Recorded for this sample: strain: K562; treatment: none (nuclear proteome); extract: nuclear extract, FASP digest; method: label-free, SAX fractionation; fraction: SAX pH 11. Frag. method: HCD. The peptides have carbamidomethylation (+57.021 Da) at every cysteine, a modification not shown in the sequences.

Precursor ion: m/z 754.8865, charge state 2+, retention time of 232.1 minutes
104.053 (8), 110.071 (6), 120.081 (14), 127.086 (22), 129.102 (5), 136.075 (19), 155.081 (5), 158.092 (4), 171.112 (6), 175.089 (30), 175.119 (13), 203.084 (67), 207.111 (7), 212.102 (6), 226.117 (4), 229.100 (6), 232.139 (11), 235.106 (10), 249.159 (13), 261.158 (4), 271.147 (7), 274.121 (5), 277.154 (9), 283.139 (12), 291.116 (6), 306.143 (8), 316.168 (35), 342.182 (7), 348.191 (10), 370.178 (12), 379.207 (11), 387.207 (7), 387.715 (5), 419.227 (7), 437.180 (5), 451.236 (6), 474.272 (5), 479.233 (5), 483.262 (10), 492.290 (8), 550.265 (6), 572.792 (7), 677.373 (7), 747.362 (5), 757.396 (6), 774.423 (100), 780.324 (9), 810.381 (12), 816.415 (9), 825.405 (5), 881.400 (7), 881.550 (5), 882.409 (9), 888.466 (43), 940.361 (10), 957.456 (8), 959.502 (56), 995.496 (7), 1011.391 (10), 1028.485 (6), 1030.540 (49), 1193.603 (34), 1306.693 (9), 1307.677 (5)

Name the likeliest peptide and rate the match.
* AMLYAANPGQLFGR (near certain)

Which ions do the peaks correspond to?
104.053 [imm(M)]; 120.081 [imm(F)]; 127.086 [int PG-28]; 136.075 [imm(Y)]; 155.081 [int PG]; 158.092 [y1-17]; 175.089 [a2]; 175.119 [y1]; 203.084 [b2]; 207.111 [int YA-28]; 212.102 [int NP]; 232.139 [y2]; 235.106 [int YA]; 249.159 [int LY-28]; 261.158 [int LF]; 277.154 [int LY]; 283.139 [int ANP]; 306.143 [int YAA]; 316.168 [b3]; 348.191 [int LYA]; 379.207 [y3]; 387.715 [y7^2]; 419.227 [int LYAA]; 451.236 [a4]; 479.233 [b4]; 492.290 [y4]; 550.265 [b5]; 677.373 [y6]; 757.396 [y7-17]; 774.423 [y7]; 888.466 [y8]; 959.502 [y9]; 1030.540 [y10]; 1193.603 [y11]; 1306.693 [y12]

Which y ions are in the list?
y1, y2, y3, y4, y6, y7, y8, y9, y10, y11 and y12.

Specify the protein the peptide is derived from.
Tudor-interacting repair regulator protein (NUDT16L1, Q9BRJ7), residues 30 to 43.